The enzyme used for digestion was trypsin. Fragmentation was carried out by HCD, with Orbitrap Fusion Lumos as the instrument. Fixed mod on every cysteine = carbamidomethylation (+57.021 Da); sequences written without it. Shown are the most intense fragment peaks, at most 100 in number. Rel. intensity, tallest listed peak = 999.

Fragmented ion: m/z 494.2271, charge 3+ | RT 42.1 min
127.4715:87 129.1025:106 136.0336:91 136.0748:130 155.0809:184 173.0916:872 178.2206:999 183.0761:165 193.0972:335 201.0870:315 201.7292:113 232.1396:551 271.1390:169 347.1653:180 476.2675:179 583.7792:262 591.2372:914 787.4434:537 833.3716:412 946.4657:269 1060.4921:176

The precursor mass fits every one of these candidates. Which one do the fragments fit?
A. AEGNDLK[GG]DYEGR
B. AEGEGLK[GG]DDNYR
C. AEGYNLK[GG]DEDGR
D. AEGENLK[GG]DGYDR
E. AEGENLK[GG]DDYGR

C
Matches among the b and y ions: 2 for A, 1 for B, 7 for C, 1 for D and 2 for E.

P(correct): 99%
Annotated peaks:
y2	232.1396
y3	347.1653
y5	591.2372
y6	833.3716
y7	946.4657
y8	1060.4921
b2	201.0870
b2-H2O	183.0761
a2	173.0916
imm(Y)	136.0748